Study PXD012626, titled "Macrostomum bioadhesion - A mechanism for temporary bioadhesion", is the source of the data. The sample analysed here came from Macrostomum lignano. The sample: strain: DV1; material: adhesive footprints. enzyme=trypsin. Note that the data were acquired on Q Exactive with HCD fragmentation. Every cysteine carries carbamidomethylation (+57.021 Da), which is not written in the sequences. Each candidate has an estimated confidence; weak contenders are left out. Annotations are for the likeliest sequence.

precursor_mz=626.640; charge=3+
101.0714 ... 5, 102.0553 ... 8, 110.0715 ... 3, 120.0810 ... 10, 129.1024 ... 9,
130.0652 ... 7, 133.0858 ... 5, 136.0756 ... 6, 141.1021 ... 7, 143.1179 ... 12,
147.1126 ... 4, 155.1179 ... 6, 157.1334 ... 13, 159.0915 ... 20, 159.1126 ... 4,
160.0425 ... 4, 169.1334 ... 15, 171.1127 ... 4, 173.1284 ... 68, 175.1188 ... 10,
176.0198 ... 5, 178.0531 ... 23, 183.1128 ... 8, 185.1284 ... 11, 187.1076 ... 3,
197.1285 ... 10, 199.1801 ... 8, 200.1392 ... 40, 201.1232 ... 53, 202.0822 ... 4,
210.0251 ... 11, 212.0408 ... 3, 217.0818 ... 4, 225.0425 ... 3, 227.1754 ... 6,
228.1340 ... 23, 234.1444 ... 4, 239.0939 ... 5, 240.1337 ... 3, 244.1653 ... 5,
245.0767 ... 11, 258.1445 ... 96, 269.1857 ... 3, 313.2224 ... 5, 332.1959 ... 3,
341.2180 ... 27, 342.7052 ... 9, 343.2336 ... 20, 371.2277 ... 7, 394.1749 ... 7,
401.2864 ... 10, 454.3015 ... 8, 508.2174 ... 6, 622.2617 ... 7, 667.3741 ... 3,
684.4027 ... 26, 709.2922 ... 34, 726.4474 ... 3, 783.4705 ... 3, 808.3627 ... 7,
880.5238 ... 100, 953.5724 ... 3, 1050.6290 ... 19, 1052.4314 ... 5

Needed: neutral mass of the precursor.
With 1.00728 as the proton mass, (m/z − 1.00728) × 3 = 1876.898 Da.

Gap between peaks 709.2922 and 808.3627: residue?
Here the gap is 99.0705, a match for valine (V) with its residue mass of 99.0684.

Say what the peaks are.
147.1126 is y1; 234.1444 is y2; 394.1749 is y3; 508.2174 is y4; 622.2617 is y5; 709.2922 is y6; 808.3627 is y7; 1052.4314 is y9; 228.1340 is b2; 341.2180 is b3; 454.3015 is b4; 129.1024 is y1-H2O; 200.1392 is a2; 313.2224 is a3; 102.0553 is immonium E; 159.0915 is immonium W

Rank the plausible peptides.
{"NILIWSVDEVSNNCSK": "99%"}
Looks chimeric with: TVGLPVPADLLR, charge 2, m/z 625.88; its peaks: 175.1188 is y1; 201.1232 is b2; 258.1445 is b3; 371.2277 is b4; 401.2864 is y3; 684.4027 is y6; 783.4705 is y7; 880.5238 is y8; 1050.6290 is y10